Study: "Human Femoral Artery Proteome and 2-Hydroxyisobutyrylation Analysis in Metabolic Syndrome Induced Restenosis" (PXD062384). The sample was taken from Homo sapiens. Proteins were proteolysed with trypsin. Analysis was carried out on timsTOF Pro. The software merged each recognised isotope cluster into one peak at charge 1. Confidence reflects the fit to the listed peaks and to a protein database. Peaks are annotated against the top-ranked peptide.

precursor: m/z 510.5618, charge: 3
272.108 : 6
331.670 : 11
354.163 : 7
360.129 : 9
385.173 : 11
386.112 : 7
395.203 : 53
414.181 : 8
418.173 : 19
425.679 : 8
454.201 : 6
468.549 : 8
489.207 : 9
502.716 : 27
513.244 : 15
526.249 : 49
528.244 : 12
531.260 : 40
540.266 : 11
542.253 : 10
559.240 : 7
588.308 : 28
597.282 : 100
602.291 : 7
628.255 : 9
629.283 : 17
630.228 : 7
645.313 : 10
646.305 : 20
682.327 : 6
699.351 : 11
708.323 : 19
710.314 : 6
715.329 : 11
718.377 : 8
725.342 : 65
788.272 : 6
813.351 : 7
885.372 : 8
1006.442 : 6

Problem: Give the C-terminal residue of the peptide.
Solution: R (arginine).

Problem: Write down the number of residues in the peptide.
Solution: A total of 12 residues.

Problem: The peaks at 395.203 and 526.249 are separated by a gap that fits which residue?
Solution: Here the gap is 131.046, a match for methionine (M) with its residue mass of 131.040.

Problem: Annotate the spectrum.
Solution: y3+ 395.203; y4+ 526.249; y5+ 597.282; y6+ 725.342; y7+ 885.372; b3+ 418.173; b4+ 531.260; b5+ 645.313; b8++ 502.716; y6-NH3+ 708.323; b2-NH3+ 272.108; b4-H2O+ 513.244; b9-H2O++ 559.240

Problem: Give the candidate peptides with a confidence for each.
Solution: KC(+57.02)ELNC(+57.02)QAMGYR
Match confidence: 99%

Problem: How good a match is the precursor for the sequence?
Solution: The theoretical value, m/z 510.5601, yields a relative error of +3.3 ppm.

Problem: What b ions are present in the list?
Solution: b3, b4, b5 and b8.